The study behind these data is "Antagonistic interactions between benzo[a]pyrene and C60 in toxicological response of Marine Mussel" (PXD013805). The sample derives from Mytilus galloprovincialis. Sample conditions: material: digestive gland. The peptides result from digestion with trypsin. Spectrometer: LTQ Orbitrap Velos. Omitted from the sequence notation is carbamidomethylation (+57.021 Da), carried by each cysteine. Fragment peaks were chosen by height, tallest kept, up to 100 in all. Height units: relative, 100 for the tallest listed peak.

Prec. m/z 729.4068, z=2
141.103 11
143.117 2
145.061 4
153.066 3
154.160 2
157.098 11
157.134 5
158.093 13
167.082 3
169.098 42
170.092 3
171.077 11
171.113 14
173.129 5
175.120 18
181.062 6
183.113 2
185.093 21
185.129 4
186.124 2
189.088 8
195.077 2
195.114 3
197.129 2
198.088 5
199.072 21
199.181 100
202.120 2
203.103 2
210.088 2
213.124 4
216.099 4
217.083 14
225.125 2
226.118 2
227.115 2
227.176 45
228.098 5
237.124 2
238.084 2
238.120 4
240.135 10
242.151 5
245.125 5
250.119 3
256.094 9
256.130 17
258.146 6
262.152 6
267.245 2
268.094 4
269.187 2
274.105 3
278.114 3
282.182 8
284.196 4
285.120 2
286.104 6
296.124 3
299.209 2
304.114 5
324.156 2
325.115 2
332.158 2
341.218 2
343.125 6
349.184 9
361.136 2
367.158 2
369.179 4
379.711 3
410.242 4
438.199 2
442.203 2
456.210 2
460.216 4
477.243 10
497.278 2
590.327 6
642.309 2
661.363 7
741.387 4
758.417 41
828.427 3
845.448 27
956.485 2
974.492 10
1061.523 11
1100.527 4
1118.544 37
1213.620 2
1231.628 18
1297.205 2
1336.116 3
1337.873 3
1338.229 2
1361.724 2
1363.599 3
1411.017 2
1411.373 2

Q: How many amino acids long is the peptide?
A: The peptide is 14 residues long.

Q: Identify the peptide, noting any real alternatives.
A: LLLGSESPAIQSSR
Probability correct: 99%
Competing matches: none close

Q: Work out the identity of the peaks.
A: a2+ 199.181; b2+ 227.176; internal PA 169.098; y7+ 758.417; y11+ 1118.544; y8+ 845.448; internal SP 185.093; internal SE-H2O 199.072; y1+ 175.120; y12+ 1231.628; internal SPA 256.130; internal LG 171.113; internal SE 217.083; y1-NH3+ 158.093; internal PA-CO 141.103; internal SP-CO 157.098; y10+ 1061.523; internal LGS-H2O 240.135; y9+ 974.492; y4+ 477.243; internal GSE-H2O 256.094; y3+ 349.184; internal SE-CO 189.088; internal PAI 282.182; y6+ 661.363; internal LGS 258.146; y5+ 590.327; y2+ 262.152; internal SES-H2O 286.104; internal QS-H2O 198.088; y2-NH3+ 245.125; internal IQ 242.151; internal AI-CO 157.134; internal SES 304.114; internal GS 145.061; y11-H2O+ 1100.527; y4-NH3+ 460.216; internal LLG 284.196; internal SPA-H2O 238.120; internal QS 216.099; y7-NH3+ 741.387; internal PAIQ 410.242; internal AI 185.129; internal GSE 274.105; internal SP-H2O 167.082; y7++ 379.711; y8-NH3+ 828.427; y12-H2O+ 1213.620; y3-NH3+ 332.158; internal LG-CO 143.117; y9-H2O+ 956.485; internal GSES 361.136